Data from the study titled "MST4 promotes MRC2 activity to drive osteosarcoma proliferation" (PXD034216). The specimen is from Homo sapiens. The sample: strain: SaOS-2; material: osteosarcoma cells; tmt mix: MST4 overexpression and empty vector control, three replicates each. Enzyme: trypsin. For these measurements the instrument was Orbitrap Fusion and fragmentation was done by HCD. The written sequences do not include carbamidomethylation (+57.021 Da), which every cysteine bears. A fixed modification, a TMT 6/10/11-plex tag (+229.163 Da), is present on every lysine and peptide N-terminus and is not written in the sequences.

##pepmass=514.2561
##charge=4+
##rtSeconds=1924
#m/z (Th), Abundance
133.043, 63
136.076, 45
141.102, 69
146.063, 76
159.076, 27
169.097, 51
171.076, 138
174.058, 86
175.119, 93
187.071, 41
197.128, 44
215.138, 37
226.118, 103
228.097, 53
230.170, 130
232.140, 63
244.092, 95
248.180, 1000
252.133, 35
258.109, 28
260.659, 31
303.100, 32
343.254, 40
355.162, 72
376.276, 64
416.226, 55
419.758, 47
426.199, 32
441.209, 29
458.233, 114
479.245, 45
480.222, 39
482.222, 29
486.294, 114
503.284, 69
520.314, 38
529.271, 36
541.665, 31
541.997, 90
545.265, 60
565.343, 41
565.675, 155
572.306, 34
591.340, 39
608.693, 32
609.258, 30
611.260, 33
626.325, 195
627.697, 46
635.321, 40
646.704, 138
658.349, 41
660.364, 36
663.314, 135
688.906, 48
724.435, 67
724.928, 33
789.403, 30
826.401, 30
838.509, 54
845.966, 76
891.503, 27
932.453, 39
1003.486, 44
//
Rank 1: LCCPATAPQEAPAPEGR
ID confidence: 0.99
Chemical formula: C83[13C]4H141N24[15N]O28S2; Precursor error: +1.4 ppm; Matched intensity: 23%; Protein match: Zinc finger protein 428 (ZNF428, Q96B54); Location: 113-129; Observed mass: 2052.995 Da; Order taken from the database: P4-T6, P8-Q9, E10-A11, P14-E15
Fragment assignments:
175.119,y1 +R
232.140,y2 +G
458.233,y4 +PE
529.271,y5 +A
626.325,y6 +P
826.401,y8 +EA
343.254,b1 +L
503.284,b2 +C
663.314,b3 +C
932.453,b6 +PAT
1003.486,b7 +A
441.209,y4-NH3
635.321,a3
133.043,imm(C(cam))
230.170,tag ion